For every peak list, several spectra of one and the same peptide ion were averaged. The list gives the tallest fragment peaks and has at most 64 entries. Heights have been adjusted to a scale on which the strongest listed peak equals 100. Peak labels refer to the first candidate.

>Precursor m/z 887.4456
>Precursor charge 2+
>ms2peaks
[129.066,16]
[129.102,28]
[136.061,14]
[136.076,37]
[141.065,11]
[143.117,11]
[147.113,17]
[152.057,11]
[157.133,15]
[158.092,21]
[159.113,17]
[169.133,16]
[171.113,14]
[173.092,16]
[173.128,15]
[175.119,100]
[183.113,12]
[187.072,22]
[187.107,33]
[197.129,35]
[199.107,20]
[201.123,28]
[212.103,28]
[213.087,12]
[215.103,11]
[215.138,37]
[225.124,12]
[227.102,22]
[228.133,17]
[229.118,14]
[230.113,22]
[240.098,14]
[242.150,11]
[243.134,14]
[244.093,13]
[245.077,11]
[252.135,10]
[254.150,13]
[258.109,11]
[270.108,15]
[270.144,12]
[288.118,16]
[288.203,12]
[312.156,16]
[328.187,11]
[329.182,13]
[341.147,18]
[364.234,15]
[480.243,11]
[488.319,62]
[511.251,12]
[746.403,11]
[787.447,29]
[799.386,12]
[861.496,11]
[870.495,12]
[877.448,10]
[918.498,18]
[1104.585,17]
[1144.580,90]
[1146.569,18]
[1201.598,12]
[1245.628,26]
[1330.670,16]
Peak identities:
ion	m/z
y1	175.119
y7	787.447
y10	1144.580
y11	1245.628
b2	129.066
b3	230.113
y1-NH3	158.092
b3-H2O	212.103
b4-H2O	341.147
b6-H2O	511.251
internal PAT-H2O	252.135
internal TEG-H2O	270.108
internal PAT	270.144
internal TEG	288.118
Possible peptides:
* GATEGLTPEMPATVFPR: 90%
Theoretical neutral mass: 1772.8767 Da
Matched intensity: 33%
Residues the ladder does not order: G1-A2, E4-L6, P8-M10, P11-P16

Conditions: Source species: Escherichia coli. Peptides were fragmented with HCD.